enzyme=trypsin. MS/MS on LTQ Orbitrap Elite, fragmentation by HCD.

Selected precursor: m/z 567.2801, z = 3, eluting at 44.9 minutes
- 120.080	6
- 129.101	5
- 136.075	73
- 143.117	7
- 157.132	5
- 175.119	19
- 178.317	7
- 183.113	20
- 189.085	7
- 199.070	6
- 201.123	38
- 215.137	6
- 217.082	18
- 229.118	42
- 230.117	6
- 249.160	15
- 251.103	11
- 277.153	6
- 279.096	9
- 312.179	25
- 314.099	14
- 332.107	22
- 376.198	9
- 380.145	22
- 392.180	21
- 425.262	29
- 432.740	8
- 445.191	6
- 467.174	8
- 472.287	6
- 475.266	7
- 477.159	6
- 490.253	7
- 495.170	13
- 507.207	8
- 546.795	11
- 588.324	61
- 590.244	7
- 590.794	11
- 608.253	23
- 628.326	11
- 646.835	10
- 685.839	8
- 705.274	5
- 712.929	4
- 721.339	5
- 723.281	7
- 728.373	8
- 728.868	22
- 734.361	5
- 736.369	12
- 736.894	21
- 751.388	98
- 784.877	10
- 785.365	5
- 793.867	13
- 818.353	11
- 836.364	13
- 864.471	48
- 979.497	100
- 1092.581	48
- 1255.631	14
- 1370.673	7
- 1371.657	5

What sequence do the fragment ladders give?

Precursor (3+) at m/z 567.2801: neutral mass 1698.818 Da.

We read the y series from the C-terminus, starting from water plus a proton (19.018):
y1 175.119: +156.101 = R
y2 312.179: +137.060 = H
y3 425.262: +113.083 = L/I
y4 588.324: +163.062 = Y
y5 751.388: +163.064 = Y
y6 864.471: +113.083 = L/I
y7 979.497: +115.026 = D
y8 1092.581: +113.084 = L/I
y10 1370.673: +278.092 = a gap that may be D + Y, or F + M, or M + M(+15.99) (this step gives no order)
From: last y ion; to: whole peptide (MH+); difference: 329.15 = residues not identified by this step

b ions: N-terminus first, starting mass one proton (1.007):
b2 229.118: +228.111 = a gap that may be D + L/I, or E + V, or M + P (this step gives no order)
b4 445.191: +216.073 = a gap that may be D + T, or E + S (this step gives no order)
b5 608.253: +163.062 = Y
b6 721.339: +113.086 = L/I
b7 836.364: +115.025 = D

Joining the ladders at b 229.118 and y 1370.673: 101.04 = T
Joining the ladders at b 445.191 and y 1370.673: 115.03 = D

So far the sequence reads [228.111]TDYLDLYYLHR, with masses in place of the unread parts. L is written for L/I.

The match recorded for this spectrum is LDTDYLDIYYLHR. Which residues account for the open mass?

LD accounts for the 228.111 gap (calc. 228.111).
Whole peptide: calculated 1698.825 Da, measured 1698.818.

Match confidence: high, 99%
Fragment ions: y7 at 979.497, y5 at 751.388, imm Y at 136.075, y4 at 588.324, y8 at 1092.581, y6 at 864.471, b2 at 229.118, a2 at 201.123, y3 at 425.262, y2 at 312.179, b5 at 608.253, internal DTD at 332.107, internal TDY at 380.145, internal DYL at 392.180, y1 at 175.119, internal DT at 217.082, internal YL-CO at 249.160, internal DTD-H2O at 314.099, b7 at 836.364, internal DTDY at 495.170, y11²⁺ at 736.369, y9²⁺ at 628.326, internal DY-CO at 251.103, y8²⁺ at 546.795, b7-H2O at 818.353, y12-H2O²⁺ at 784.877, internal DY at 279.096, y5²⁺ at 376.198, y10²⁺ at 685.839, y6²⁺ at 432.740, internal DYLD at 507.207, b5-H2O at 590.244, y10 at 1370.673, internal DT-CO at 189.085, y7²⁺ at 490.253, internal YL at 277.153, b4 at 445.191, internal DT-H2O at 199.070, y5-NH3 at 734.361, b6 at 721.339, y12-NH3²⁺ at 785.365